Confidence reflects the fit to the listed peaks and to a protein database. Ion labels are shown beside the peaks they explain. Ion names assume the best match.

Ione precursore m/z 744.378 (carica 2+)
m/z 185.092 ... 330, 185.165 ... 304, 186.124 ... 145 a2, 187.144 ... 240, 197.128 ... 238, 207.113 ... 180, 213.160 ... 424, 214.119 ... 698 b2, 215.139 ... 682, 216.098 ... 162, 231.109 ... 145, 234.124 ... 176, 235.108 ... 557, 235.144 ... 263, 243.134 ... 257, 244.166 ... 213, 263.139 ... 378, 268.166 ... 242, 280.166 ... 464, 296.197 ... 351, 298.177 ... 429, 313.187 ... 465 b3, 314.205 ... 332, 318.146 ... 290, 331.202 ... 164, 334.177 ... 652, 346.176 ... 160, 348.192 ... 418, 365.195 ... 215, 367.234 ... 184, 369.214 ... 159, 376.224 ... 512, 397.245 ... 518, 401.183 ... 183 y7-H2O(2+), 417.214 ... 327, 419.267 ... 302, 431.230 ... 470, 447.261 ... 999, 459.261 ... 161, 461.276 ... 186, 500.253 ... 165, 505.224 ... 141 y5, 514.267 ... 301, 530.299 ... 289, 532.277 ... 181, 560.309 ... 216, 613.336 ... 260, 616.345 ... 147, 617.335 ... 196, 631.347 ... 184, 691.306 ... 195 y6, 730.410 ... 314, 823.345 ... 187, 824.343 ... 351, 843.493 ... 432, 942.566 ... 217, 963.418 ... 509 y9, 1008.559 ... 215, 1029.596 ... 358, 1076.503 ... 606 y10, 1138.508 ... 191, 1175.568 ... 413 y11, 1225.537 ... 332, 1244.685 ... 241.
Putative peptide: VNVVLGSQWGDEGK (confidence 0.90)
Cleavages seen: 6 of 13
Organism: Saccharomyces cerevisiae
Order not shown by the fragments: V1-N2, G6-Q8, G10-K14

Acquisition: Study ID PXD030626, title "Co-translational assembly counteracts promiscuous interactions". The sample material stems from Saccharomyces cerevisiae. Recorded for this sample: material: affinity pull-down eluate. The protease used was trypsin. Instrument used: Orbitrap Fusion Lumos. Peaks come from MaxQuant's processed lists, in which most multiply charged fragments are given as 1+.